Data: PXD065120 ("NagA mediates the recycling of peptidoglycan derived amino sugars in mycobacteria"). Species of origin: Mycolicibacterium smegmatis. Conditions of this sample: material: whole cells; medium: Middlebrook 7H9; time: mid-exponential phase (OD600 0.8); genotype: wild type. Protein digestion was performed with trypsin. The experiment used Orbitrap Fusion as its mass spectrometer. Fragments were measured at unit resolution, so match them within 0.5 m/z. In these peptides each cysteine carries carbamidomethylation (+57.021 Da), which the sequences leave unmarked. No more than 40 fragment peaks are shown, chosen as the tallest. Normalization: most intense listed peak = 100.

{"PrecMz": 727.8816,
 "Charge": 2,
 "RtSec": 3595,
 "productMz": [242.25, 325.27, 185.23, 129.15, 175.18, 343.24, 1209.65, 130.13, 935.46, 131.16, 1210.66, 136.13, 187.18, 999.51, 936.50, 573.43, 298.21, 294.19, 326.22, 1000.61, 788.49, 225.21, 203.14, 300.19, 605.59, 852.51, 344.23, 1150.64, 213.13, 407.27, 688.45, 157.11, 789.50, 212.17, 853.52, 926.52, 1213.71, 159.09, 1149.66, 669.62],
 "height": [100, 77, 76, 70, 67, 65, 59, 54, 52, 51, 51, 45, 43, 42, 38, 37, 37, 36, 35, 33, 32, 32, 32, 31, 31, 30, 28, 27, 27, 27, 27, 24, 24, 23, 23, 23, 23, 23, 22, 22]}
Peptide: IQTIFGGTTEIM(ox)K
Conf.: high, 99%
Chemical formula: C64H107N15O21S | Calculated monoisotopic mass: 1453.7487 Da | Intensity explained: 33% | Bond coverage: 6 of 12 | From protein: Acyl-[acyl-carrier-protein] dehydrogenase MbtN (MSMEI_5062, I7GDP0) | Species: Mycolicibacterium smegmatis | Stretches of unproven order: I1-Q2, G6-E10, M12-K13
Fragment matches:
ion	m/z
y2	294.19
y3	407.27
y8	852.51
y9	999.51
y11	1213.71
b2	242.25
b3	343.24
y1-H2O	129.15
b2-NH3	225.21
b3-H2O	325.27
y9 13C	1000.61